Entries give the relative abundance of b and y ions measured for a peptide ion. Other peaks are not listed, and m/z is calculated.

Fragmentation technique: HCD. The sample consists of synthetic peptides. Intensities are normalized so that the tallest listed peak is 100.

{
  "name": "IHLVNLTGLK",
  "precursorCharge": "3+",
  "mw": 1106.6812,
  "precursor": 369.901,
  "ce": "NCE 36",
  "mass": [251.150, 364.234, 147.113, 317.218, 418.266, 260.197, 463.303, 577.346, 323.200, 531.350, 645.393],
  "intensity": [100, 73, 50, 32, 27, 13, 10, 10, 4, 3, 1],
  "assignment": ["b2", "b3", "y1", "y3", "y4", "y2", "b4", "b5", "y6++", "y5", "y6"]
}

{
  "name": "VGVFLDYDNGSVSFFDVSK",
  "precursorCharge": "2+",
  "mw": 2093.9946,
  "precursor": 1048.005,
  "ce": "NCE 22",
  "mass": [1579.691, 920.425, 234.145, 829.409, 1301.601, 1464.664, 516.318, 1186.574, 1266.600, 1072.531, 448.240, 631.345, 794.408, 1692.775, 909.435, 595.309, 1015.509, 742.377, 333.213, 1023.478, 1500.701, 256.166, 1647.769, 1762.796, 1861.864, 403.234, 1167.532, 1839.844, 928.477, 147.113],
  "intensity": [100, 65, 60, 60, 58, 46, 37, 36, 35, 34, 31, 31, 27, 27, 26, 25, 24, 22, 11, 10, 10, 9, 9, 9, 9, 8, 8, 8, 7, 6],
  "assignment": ["y14", "y16++", "y2", "y7", "y12", "y13", "b5", "y11", "b12", "y10", "y4", "b6", "b7", "y15", "b8", "y5", "y9", "y6", "y3", "b9", "b14", "b3", "b15", "b16", "b17", "b4", "b11", "y16", "y8", "y1"]
}

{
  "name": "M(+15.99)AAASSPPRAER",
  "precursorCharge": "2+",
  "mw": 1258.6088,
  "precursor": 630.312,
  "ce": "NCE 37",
  "mass": [175.119, 219.080, 363.206, 290.117, 556.794, 725.405, 521.275, 899.469, 485.757, 970.506, 375.199, 406.722, 450.238, 885.425, 1041.544, 361.154],
  "intensity": [100, 60, 58, 46, 45, 41, 35, 32, 25, 25, 22, 21, 16, 11, 11, 9],
  "assignment": ["y1", "b2", "y6++", "b3", "y11++", "y6", "y10++", "y8", "y9++", "y9", "y3", "y7++", "y8++", "b9", "y10", "b4"]
}

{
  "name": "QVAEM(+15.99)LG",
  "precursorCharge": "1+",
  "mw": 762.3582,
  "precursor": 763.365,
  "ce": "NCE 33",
  "mass": [336.159, 228.134, 299.171, 428.214, 575.249, 189.123],
  "intensity": [100, 81, 64, 42, 32, 26],
  "assignment": ["y3", "b2", "b3", "b4", "b5", "y2"]
}

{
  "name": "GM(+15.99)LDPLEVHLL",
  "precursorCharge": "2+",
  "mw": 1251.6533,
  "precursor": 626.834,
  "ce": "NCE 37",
  "mass": [205.064, 382.245, 820.493, 481.313, 318.148, 410.750, 610.356, 245.186, 433.175, 935.520, 723.440, 1048.604, 132.102],
  "intensity": [100, 57, 42, 13, 12, 11, 10, 9, 7, 7, 6, 6, 2],
  "assignment": ["b2", "y3", "y7", "y4", "b3", "y7++", "y5", "y2", "b4", "y8", "y6", "y9", "y1"]
}

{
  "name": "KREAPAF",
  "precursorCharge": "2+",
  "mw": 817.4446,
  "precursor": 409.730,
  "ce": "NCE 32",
  "mass": [166.086, 653.373, 485.283, 291.672, 237.123, 327.190, 414.246, 334.176, 582.336, 243.145, 285.203, 690.357],
  "intensity": [100, 74, 63, 54, 36, 33, 12, 10, 9, 8, 7, 3],
  "assignment": ["y1", "b6", "b4", "b5++", "y2", "b6++", "b3", "y3", "b5", "b4++", "b2", "y6"]
}